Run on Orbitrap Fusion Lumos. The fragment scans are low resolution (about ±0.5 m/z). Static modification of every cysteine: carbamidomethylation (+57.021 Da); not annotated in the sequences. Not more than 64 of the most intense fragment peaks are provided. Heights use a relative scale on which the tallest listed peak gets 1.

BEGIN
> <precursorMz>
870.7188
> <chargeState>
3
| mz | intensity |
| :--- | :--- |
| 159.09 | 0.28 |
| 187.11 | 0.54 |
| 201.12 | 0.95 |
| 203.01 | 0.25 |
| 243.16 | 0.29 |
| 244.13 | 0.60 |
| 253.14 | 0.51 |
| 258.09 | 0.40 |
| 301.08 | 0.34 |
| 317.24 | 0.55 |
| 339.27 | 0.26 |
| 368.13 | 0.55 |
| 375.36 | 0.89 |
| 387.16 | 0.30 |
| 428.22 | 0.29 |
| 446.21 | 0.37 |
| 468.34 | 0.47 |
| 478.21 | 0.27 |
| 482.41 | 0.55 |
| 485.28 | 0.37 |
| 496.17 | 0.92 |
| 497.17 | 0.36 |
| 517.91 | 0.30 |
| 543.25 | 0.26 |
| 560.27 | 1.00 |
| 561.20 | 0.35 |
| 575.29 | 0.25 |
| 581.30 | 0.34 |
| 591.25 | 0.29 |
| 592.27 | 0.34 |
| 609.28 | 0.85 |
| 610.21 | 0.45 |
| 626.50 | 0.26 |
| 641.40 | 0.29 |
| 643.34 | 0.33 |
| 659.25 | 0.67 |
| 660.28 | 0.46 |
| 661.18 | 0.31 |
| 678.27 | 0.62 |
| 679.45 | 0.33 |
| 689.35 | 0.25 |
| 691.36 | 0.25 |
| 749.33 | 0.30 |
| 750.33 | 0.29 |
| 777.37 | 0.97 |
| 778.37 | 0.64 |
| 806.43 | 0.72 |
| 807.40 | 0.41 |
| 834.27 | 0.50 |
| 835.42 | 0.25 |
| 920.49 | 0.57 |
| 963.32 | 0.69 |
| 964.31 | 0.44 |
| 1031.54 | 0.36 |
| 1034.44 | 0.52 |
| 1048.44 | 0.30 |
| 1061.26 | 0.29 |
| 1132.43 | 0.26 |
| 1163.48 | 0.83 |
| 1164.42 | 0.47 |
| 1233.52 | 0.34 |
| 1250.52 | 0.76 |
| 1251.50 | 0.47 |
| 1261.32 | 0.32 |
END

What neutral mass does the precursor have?
2609.135 Da. Working: subtract the proton mass 1.00728 from the m/z, then multiply by 3.

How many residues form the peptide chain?
It contains 23 residues.

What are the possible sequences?
1. DHDQIS(+79.97)VGEAEVSDQNFVNEGIK [almost certain]

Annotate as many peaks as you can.
y_5	560.27
b_7-H3PO4	777.37
b_4	496.17
b_5	609.28
y_10	1163.48
y_11	1250.52
y_7	806.43
y_6	659.25
b_6-H3PO4	678.27
y_8	920.49
b_9-H3PO4++	482.41
y_3	317.24
b_3	368.13
b_10-H3PO4 or b_19-H3PO4++	1034.44
b_2	253.14
y_10 iso1	1164.42
y_11 iso1	1251.50
b_5 iso1	610.21
y_7 iso1	807.40
y_4	446.21
b_4 iso1	497.17
y_5 iso1	561.20
b_6-H3PO4 iso1	679.45
y_9	1048.44
b_10-H3PO4++	517.91
y_4-H2O	428.22
b_9	1061.26
y_2-NH3	243.16
y_6-H2O	641.40
b_5-H2O	591.25
y_3++	159.09
b_4-H2O	478.21
b_10	1132.43
y_5-NH3	543.25

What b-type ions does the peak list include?
b2, b3, b4, b5, b9 and b10.